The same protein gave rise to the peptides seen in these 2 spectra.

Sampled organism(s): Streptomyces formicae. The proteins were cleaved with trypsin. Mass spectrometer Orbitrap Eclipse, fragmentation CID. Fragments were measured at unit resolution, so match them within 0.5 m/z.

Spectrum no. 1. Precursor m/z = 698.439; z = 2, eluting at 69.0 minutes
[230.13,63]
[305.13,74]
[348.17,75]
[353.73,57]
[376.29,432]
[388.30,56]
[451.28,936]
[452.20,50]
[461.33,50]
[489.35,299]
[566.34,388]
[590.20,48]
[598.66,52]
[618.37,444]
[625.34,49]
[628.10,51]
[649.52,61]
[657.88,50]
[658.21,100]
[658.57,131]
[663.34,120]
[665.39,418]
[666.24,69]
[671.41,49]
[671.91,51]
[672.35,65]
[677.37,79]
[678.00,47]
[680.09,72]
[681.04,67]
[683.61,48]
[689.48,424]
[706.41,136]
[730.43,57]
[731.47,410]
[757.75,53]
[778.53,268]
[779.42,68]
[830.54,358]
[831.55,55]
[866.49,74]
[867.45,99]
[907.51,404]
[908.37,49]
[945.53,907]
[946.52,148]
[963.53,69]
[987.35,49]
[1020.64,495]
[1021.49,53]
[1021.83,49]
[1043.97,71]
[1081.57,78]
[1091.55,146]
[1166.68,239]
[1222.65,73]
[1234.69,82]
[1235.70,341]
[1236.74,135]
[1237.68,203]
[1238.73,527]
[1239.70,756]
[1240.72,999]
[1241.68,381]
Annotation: y1 451.28 | y2 566.34 | y3 665.39 | y4 778.53 | y5 907.51 | y6 1020.64 | b1 376.29 | b2 489.35 | b3 618.37 | b4 731.47 | b5 830.54 | b6 945.53 | a1 348.17 | a2 461.33 | precursor-H2O++ 689.48 | y1 isotope 452.20 | y3 isotope 666.24 | y4 isotope 779.42 | b5 isotope 831.55 | y5 isotope 908.37 | b6 isotope 946.52 | y6 isotope 1021.49
Top hit: [TMTpro]-AIEIVDK[TMTpro]
Estimated probability: 99%

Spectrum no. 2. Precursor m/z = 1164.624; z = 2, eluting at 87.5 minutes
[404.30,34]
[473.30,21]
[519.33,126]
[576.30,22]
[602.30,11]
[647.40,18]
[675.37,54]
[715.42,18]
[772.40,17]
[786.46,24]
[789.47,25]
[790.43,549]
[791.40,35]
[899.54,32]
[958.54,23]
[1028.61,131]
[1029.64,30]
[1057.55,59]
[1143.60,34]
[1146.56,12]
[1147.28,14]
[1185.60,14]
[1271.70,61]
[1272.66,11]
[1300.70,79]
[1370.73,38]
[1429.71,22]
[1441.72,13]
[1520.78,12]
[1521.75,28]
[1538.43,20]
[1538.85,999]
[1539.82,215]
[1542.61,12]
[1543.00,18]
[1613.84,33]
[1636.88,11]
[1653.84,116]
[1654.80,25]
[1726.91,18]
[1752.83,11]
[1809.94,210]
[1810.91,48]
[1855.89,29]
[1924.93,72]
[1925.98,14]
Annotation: y4 473.30 | y5 602.30 | y6 715.42 | y7 786.46 | y8 899.54 | y9 1028.61 | y10 1143.60 | y11 1271.70 | y12 1370.73 | y14 1538.85 | y15 1653.84 | y17 1809.94 | y18 1924.93 | b1 404.30 | b2 519.33 | b3 576.30 | b4 675.37 | b5 790.43 | b7 958.54 | b8 1057.55 | b9 1185.60 | b10 1300.70 | b11 1429.71 | b13 1613.84 | b14 1726.91 | b15 1855.89 | y14-H2O 1520.78 | y14-NH3 1521.75 | b5-H2O 772.40 | b5 isotope 791.40 | y14 isotope 1539.82 | y15 isotope 1654.80 | y17 isotope 1810.91 | y18 isotope 1925.98
Top hit: [TMTpro]-VDGVDPAVQDELALENLAR
Estimated probability: 99%

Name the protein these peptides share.
Hydroxypyruvate isomerase (KY5_6539c, A0A291QJ56).

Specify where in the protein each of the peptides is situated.
VDGVDPAVQDELALENLAR (122-140), AIEIVDK (173-179).

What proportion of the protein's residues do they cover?
A total of 26 of 279 residues (9%).